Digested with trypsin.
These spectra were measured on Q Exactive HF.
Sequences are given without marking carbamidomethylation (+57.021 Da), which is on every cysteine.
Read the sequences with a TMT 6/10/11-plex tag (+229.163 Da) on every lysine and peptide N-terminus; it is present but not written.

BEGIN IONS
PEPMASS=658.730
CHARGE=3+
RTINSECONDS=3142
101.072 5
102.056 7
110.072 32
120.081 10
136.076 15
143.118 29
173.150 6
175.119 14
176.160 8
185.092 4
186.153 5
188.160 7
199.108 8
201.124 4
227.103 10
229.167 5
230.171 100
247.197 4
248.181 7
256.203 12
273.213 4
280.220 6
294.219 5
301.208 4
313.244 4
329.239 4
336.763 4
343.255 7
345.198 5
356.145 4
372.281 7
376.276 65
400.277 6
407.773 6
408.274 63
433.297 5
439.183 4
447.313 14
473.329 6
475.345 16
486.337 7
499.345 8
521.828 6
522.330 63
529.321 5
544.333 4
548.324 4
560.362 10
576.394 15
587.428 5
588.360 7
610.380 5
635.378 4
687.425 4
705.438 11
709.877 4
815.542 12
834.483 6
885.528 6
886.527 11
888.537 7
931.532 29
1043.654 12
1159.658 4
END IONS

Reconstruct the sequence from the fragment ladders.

The precursor, m/z 658.730 with charge state 3+, has neutral mass 1973.168 Da.

Start at 19.018 (water plus a proton) and follow the y series from the C-terminus:
y1 376.276: +357.258 = K(+229.16)
y2 475.345: +99.069 = V
y3 576.394: +101.049 = T
y4 705.438: +129.044 = E
y5 834.483: +129.045 = E
y6 931.532: +97.049 = P
From the final y ion to the whole peptide (MH+): 1042.64 = an open gap

b ions read from the N-terminal end; the starting point is a proton (1.007):
b1 587.428: +586.421 = K(+229.16) with the terminal +229.16
b3 815.542: +228.114 = a gap that could be D + L/I, or E + V
b5 1043.654: +228.112 = a gap that could be D + L/I, or E + V, or M + P

That gives K<228.114><228.112>PEETVK; these steps do not settle the rest.

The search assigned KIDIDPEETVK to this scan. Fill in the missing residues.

Gap 228.114 -> ID (228.111)
Gap 228.112 -> ID (228.111)
Total: 1973.165 Da calculated, 1973.168 Da from the precursor.

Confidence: 0.99
Peak assignments: 102.056 = imm(E), 199.108 = int. PE-CO, 201.124 = int. TV, 227.103 = int. PE, 230.171 = intact tag, 294.219 = b1(2+), 356.145 = int. PEE, 376.276 = y1, 408.274 = b3(2+), 475.345 = y2, 522.330 = b5(2+), 576.394 = y3, 587.428 = b1, 635.378 = b7(2+), 687.425 = y4-H2O, 705.438 = y4, 815.542 = b3, 834.483 = y5, 931.532 = y6, 1043.654 = b5